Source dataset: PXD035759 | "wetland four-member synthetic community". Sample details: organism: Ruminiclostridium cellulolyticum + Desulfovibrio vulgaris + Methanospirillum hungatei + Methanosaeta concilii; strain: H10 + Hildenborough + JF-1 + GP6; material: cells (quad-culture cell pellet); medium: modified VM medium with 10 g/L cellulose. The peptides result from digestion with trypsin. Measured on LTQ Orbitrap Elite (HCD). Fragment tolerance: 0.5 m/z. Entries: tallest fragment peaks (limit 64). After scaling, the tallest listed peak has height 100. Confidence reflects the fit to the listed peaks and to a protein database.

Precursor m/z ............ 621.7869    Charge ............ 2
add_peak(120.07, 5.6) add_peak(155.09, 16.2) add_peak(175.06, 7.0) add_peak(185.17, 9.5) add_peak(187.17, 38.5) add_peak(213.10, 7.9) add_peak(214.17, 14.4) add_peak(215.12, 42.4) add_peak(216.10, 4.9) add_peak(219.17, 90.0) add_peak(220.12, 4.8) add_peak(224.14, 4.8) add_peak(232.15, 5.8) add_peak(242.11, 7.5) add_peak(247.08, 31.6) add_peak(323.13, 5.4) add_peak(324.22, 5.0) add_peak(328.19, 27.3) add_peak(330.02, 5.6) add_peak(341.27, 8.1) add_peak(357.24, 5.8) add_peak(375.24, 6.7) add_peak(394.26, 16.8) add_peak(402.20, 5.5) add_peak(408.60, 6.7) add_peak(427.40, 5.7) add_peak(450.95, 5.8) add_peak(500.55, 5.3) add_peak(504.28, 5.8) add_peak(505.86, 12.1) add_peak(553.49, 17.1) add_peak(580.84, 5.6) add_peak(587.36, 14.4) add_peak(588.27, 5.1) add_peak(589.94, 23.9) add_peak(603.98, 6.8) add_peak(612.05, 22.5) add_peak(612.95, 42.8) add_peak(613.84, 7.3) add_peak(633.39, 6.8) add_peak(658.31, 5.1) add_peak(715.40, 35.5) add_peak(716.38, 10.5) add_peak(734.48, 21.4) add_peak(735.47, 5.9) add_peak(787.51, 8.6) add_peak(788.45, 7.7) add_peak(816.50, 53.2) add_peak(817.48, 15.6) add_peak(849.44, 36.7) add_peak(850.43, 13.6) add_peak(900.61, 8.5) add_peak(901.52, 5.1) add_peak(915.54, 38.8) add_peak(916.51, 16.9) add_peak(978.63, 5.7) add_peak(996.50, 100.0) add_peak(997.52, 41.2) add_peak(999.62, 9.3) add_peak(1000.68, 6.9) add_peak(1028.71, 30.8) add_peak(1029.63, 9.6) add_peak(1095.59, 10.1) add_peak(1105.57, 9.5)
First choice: M(ox)VFDTEESIR, probability 99%
Mods: oxidation on M1 | Calculated monoisotopic mass: 1241.5598 Da | Mass error: -0.4 ppm | Share of listed intensity explained: 42% | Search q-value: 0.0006 | Protein match: Aldo/keto reductase (Ccel_2503, B8I666) | Position in protein: 32-41 | Taxon: Ruminiclostridium cellulolyticum | Order not shown by the fragments: S8-I9
Peak labels:
175.06	y1
219.17	a2
247.08	b2
357.24	y3-H2O
375.24	y3
394.26	b3
504.28	y4
612.95	precursor-H2O++
633.39	y5
734.48	y6
735.47	y6 isotope
849.44	y7
850.43	y7 isotope
978.63	y8-H2O
996.50	y8
997.52	y8 isotope
1095.59	y9